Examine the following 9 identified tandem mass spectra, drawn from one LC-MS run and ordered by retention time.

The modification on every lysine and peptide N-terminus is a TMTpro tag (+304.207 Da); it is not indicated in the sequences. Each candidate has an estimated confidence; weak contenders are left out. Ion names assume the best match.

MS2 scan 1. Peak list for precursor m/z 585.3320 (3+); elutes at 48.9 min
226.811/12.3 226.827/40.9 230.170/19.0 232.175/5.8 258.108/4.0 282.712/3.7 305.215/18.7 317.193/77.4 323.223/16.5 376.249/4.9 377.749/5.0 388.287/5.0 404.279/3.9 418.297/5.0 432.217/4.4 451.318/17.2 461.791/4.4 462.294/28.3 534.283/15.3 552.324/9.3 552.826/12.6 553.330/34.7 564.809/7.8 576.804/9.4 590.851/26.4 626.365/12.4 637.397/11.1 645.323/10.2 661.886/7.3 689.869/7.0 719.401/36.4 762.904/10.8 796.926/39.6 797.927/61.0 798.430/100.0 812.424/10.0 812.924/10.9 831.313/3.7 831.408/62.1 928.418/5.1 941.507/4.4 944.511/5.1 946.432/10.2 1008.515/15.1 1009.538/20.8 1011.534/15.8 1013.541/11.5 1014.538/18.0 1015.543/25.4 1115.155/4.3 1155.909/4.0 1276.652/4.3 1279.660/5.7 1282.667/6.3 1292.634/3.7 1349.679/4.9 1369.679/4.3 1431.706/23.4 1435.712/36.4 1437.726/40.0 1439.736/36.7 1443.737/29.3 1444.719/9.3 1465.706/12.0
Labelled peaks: y3 (317.193), y8 (831.408), b8++ (719.401), b3++ (462.294), b5++ (590.851), tag ion (305.215), b6++ (626.365), y9 (946.432), y7 (645.323), b7++ (661.886), y10++ (689.869), y9-H2O (928.418), b1 (376.249), y4 (432.217), internal AAD (258.108)
Assignment: AKDWAAADAAR
Assignment confidence: firm, 99%
Calculated mass: 1752.9768 Da; Share of listed intensity explained: 28%; Bonds covered: 8 of 10

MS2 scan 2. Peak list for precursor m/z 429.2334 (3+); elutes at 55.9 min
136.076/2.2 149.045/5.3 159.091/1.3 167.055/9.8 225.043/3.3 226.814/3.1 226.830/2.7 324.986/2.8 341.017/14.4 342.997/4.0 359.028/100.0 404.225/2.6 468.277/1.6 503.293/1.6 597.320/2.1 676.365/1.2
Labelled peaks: y3 (404.225), immonium Y (136.076), b2 (597.320), y4 (503.293), b1 (468.277), immonium W (159.091)
Assignment: YEWVQTR
Assignment confidence: good, 90%
Calculated mass: 1284.6787 Da; Share of listed intensity explained: 7%; Bonds covered: 4 of 6

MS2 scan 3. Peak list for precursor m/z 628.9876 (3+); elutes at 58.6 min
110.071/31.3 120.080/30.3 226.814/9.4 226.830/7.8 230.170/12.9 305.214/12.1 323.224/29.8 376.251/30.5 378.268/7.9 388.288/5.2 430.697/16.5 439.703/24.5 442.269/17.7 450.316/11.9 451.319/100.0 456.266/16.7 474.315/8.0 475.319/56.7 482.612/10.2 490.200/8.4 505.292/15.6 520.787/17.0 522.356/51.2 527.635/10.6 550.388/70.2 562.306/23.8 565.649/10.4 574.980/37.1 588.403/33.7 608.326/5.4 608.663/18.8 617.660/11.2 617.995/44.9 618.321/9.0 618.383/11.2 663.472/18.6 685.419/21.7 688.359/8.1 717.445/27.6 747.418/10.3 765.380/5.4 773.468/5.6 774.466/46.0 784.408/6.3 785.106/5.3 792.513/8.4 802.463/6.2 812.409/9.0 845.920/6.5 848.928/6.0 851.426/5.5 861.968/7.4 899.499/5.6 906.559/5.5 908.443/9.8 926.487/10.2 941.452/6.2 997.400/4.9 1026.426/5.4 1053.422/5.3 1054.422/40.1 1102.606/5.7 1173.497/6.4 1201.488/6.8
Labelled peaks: b2 (505.292), tag ion (305.214), b4 (747.418), y8 (908.443), y6 (688.359), y7 (851.426)
Assignment: EAIEETGYEVGEVR
Assignment confidence: good, 90%
Calculated mass: 1883.9437 Da; Share of listed intensity explained: 5%; Bonds covered: 5 of 13

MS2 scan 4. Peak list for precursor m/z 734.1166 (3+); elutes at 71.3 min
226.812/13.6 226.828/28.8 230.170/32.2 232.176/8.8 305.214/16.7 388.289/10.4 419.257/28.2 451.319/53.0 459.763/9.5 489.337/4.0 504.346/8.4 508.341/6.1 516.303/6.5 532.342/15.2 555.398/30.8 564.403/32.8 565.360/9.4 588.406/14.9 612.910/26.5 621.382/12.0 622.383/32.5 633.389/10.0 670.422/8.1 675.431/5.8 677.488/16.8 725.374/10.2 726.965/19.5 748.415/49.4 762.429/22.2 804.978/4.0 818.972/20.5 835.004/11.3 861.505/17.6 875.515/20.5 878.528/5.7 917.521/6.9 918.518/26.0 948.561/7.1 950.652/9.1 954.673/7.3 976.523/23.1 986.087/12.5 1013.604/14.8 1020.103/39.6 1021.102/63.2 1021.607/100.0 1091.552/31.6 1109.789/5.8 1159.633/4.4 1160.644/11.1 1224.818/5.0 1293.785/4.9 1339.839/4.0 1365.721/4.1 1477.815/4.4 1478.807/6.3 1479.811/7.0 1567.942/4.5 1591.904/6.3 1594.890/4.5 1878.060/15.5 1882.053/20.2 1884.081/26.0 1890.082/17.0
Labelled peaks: y1 (451.319), b4 (748.415), y2 (564.403), b7 (1091.552), y4++ (555.398), b1 (419.257), y5++ (612.910), b6 (976.523), b8++ (762.429), b10++ (875.515), b9++ (818.972), y7++ (726.965), b5 (861.505), y3 (677.488), tag ion (305.214), b2 (532.342), y9++ (835.004), b3 (633.389), a2 (504.346), y6++ (670.422), y4 (1109.789), y5 (1224.818), y8 (1567.942), y6 (1339.839)
Assignment: NITDIDDKIIK
Assignment confidence: firm, 99%
Calculated mass: 2199.3296 Da; Share of listed intensity explained: 43%; Bonds covered: 10 of 10
Probably co-isolated: ALVSADGLEYGTVGGGK, 3+, precursor 734.75. Ions: b2 (489.337), y2 (508.341), y3 (565.360), b3 (588.406), y4 (622.383), b4 (675.431), b7 (918.518), b9 (1160.644)

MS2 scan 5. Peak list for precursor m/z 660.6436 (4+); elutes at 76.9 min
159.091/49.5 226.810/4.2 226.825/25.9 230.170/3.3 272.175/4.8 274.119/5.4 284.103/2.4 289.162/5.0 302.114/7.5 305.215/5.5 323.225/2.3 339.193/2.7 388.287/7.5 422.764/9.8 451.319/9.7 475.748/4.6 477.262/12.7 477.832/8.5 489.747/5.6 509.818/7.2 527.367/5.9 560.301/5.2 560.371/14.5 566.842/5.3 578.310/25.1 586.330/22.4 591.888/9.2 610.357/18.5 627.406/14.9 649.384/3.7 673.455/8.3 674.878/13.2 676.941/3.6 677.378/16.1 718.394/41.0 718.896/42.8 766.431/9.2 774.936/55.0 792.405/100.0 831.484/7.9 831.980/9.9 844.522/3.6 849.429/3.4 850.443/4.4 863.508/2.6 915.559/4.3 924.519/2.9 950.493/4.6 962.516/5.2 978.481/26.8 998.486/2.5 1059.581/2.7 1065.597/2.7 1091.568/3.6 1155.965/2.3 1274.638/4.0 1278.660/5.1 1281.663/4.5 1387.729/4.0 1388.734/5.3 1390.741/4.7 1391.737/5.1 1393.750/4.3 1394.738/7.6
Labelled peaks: y6++ (627.406), b3 (560.371), y1 (451.319), y5++ (591.888), y3++ (477.832), b4 (673.455), y4++ (527.367), tag ion (305.215), b7 (915.559), b6 (844.522), y7++ (676.941)
Assignment: VGVINGAEQDVAEVAKK
Assignment confidence: good, 90%
Calculated mass: 2638.5476 Da; Share of listed intensity explained: 12%; Bonds covered: 10 of 16
Probably co-isolated: GDTVDWILSESNKPTVNR, 4+, precursor 660.61. Ions: y2 (289.162), b2 (477.262), b3 (578.310), y5 (586.330), b4 (677.378), b5 (792.405), b6 (978.481), b7 (1091.568)

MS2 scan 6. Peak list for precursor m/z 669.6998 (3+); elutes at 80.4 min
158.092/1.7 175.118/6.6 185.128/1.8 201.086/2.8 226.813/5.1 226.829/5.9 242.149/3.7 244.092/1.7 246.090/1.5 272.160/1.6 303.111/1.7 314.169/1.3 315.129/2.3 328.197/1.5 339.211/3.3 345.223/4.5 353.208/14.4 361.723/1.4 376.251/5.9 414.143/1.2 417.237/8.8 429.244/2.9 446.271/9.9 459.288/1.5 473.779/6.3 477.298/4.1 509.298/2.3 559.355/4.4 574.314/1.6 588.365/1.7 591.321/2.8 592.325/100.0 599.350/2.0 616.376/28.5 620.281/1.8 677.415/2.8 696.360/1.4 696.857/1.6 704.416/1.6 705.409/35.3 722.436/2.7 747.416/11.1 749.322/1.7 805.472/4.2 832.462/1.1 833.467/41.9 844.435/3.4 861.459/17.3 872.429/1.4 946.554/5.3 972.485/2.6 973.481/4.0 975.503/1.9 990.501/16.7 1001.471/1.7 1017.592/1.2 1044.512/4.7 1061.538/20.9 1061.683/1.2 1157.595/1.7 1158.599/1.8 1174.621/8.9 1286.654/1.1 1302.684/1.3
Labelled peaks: b3 (592.325), b5 (833.467), b4 (705.409), y6 (616.376), y10 (1061.538), y8 (861.459), y9 (990.501), y7 (747.416), y4 (446.271), y11 (1174.621), y1 (175.118), b1 (376.251), b6 (946.554), y10-NH3 (1044.512), y3 (345.223), y5 (559.355), a5 (805.472), b2 (477.298), y9-NH3 (973.481), internal IQ (242.149), y8-NH3 (844.435), y4-NH3 (429.244), internal AE (201.086), a4 (677.415), y9-H2O (972.485), internal AEN (315.129), y6-NH3 (599.350), internal LA (185.128), y11-NH3 iso1 (1158.599), internal EN (244.092), y11-NH3 (1157.595), internal NMG (303.111), y1-NH3 (158.092), internal GIT (272.160), b3-H2O (574.314), internal NM (246.090), b2-H2O (459.288), y3-NH3 (328.197), internal LAE (314.169), y12 (1302.684), b7 (1017.592)
Assignment: ATDIQLAENMGITGLR
Assignment confidence: firm, 99%
Calculated mass: 2006.0791 Da; Share of listed intensity explained: 84%; Bonds covered: 14 of 15

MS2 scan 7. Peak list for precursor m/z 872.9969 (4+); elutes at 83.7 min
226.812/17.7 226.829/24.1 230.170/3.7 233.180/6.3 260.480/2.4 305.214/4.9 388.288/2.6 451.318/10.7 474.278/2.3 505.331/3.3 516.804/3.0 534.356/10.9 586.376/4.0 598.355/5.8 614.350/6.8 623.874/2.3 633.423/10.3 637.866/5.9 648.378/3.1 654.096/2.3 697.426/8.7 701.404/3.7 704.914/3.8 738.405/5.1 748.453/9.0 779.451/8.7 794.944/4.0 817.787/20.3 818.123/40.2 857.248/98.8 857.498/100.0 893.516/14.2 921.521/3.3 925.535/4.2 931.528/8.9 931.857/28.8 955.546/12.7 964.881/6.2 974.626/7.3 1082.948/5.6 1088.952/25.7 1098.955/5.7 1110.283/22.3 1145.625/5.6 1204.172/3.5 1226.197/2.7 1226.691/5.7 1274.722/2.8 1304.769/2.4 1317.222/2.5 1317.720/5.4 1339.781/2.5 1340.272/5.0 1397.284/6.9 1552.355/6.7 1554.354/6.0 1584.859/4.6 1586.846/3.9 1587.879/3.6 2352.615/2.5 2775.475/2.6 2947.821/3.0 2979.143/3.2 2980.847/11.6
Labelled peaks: b17+++ iso1 (818.123), b20+++ iso1 (931.857), b17+++ (817.787), y2-CH4SO (534.356), y1 (451.318), y3-CH4SO (633.423), y4-CH4SO (748.453), b20+++ (931.528), b16+++ (779.451), y3 (697.426), y6-CH4SO (974.626), b8++ (637.866), y2 (598.355), b17++ iso1 (1226.691), b11++ (738.405), tag ion (305.214), y5 (925.535), b12++ (794.944), b2 (505.331), b6++ (516.804), b8 (1274.722), b17++ (1226.197)
Assignment: SLLREEIEGSGILSKDDIIDVM(ox)K
Assignment confidence: good, 90%
Calculated mass: 3487.9629 Da; Share of listed intensity explained: 31%; Bonds covered: 11 of 22

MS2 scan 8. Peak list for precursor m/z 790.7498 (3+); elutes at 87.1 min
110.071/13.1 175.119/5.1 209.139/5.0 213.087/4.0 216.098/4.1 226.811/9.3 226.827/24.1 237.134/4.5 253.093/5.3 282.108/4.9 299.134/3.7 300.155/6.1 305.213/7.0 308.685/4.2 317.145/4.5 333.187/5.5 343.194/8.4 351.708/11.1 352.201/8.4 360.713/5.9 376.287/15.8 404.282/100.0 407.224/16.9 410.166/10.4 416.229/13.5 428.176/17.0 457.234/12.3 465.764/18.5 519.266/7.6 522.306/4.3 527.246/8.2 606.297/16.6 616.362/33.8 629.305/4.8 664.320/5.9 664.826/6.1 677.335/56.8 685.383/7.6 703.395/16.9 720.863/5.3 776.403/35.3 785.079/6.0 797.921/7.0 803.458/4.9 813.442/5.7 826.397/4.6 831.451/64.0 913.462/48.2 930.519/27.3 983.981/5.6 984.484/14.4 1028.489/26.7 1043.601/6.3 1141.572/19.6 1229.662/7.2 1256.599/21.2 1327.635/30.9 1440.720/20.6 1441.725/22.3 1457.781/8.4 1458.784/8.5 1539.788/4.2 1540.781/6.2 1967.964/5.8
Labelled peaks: b1 (404.282), b5 (831.451), y6 (677.335), y8 (913.462), y7 (776.403), b3 (616.362), y12 (1327.635), b6 (930.519), y9 (1028.489), y13 iso1 (1441.725), y11 (1256.599), y13 (1440.720), y10 (1141.572), internal PDSQ (428.176), b4 (703.395), y5 (606.297), a1 (376.287), immonium H (110.071), y8++ (457.234), b11 iso1 (1458.784), b11 (1457.781), internal PDSQV (527.246), y4 (519.266), b4-H2O (685.383), b9 (1229.662), tag ion (305.213), b12++ (797.921), b7 (1043.601), y14 iso1 (1540.781), internal LAD (300.155), y12++ iso1 (664.826), p-NH3+++ (785.079), y12++ (664.320), b5-H2O (813.442), y18++ (983.981), y3 (333.187), y13++ (720.863), internal DH (253.093), y1 (175.119), internal HV-CO (209.139), a5 (803.458), internal HV (237.134), y14 (1539.788), internal SQ (216.098), internal PD (213.087)
Assignment: VPDSQVLADLDHVASWASR
Assignment confidence: firm, 99%
Calculated mass: 2369.2300 Da; Share of listed intensity explained: 81%; Bonds covered: 16 of 18

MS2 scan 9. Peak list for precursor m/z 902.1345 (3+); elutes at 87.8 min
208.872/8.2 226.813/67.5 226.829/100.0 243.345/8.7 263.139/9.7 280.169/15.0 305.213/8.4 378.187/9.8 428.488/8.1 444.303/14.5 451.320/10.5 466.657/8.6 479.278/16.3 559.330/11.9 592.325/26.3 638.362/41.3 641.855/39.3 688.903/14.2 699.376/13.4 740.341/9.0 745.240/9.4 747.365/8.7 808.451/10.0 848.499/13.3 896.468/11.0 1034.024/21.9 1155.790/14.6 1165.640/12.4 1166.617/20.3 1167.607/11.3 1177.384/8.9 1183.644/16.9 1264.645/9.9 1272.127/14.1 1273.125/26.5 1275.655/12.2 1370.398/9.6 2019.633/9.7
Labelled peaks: b2 (638.362), y11++ (641.855), y10++ (592.325), y18++ (1034.024), y10-NH3 (1166.617), y10 (1183.644), y8++ (479.278), y4++ (280.169), y3 (444.303), y12++ (699.376), b4 (848.499), y10-H2O (1165.640), y4 (559.330), tag ion (305.213)
Assignment: WFPLTENDDVPEGLLDDRLR
Assignment confidence: good, 90%
Calculated mass: 2703.3829 Da; Share of listed intensity explained: 40%; Bonds covered: 8 of 19

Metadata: The proteins underwent trypsin digestion. Instrument for these spectra: Orbitrap Fusion Lumos.